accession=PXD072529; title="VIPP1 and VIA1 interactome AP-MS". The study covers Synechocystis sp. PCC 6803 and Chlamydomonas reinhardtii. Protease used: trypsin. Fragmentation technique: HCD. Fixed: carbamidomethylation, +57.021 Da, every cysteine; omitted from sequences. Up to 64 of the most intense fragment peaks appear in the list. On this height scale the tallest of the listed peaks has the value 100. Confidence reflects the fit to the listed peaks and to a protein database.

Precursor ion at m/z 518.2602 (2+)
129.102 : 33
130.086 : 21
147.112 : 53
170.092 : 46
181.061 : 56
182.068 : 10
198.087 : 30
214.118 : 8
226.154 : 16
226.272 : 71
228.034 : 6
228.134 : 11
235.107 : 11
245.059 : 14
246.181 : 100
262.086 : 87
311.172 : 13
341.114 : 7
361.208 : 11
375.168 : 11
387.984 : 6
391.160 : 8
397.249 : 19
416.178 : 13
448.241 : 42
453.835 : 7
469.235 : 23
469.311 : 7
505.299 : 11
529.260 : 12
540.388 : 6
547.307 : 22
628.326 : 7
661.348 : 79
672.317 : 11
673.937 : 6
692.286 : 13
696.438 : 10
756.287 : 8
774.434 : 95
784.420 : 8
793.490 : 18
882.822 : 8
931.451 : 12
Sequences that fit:
* NM(ox)LNVSDVK, 0.99
Monoisotopic mass: 1034.5066 Da | Error: -0.8 ppm | Matched intensity: 60% | Backbone bonds with an ion: 7 of 8 | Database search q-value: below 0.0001 | Source protein: Eukaryotic translation initiation factor 3 subunit B (CHLRE_03g190100v5, A8IRV6) | Residues: 412-420 | Measured neutral mass: 1034.506 Da | Residues whose order the peaks leave open: N1-M2
Peak identities: y2 246.181 | y7 774.434 | b2 262.086 | y6 661.348 | y1 147.112 | y4 448.241 | y1-18 129.102 | b2-64 198.087 | y5 547.307 | y1-17 130.086 | b2-17 245.059 | internal NVSD 416.178 | b3-64 311.172 | b3 375.168 | y3 361.208 | internal LN 228.134 | internal NV 214.118